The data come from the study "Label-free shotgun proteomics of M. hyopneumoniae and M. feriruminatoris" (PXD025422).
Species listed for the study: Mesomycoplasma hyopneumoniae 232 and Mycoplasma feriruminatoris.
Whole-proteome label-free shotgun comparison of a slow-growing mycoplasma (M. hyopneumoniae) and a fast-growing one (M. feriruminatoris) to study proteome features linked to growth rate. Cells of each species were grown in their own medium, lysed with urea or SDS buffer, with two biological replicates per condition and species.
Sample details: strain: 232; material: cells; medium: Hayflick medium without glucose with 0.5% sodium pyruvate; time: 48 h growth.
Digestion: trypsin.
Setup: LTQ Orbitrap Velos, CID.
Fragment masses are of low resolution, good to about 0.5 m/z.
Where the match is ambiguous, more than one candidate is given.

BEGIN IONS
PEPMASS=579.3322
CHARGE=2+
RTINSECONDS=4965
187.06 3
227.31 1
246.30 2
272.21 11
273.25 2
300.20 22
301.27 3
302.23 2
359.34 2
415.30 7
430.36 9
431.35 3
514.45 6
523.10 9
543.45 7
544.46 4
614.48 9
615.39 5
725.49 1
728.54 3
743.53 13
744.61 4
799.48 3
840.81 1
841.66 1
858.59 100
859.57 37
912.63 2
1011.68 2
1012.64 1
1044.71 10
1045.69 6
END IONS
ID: IWDEALAIVK - 99%
Modifications: none
Chemical formula: C55H88N12O15
Calculated monoisotopic mass: 1156.6492 Da
Precursor error: +0.5 ppm
Cleavages seen: 9 of 9
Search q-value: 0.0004
Source protein: Pyruvate dehydrogenase E1 component subunit alpha (pdhA, Q601D7)
Residues: 321-330
Measured neutral mass: 1156.650 Da
What each peak is: 246.30 y2 | 272.21 a2 or y5 2+ | 300.20 b2 | 359.34 y3 | 415.30 b3 | 430.36 y4 | 431.35 y4 13C | 523.10 y9 2+ | 543.45 y5 | 614.48 y6 | 615.39 b5 | 728.54 b6 | 743.53 y7 | 744.61 y7 13C | 799.48 b7 | 858.59 y8 | 859.57 y8 13C | 912.63 b8 | 1011.68 b9 | 1012.64 b9 13C | 1044.71 y9 | 1045.69 y9 13C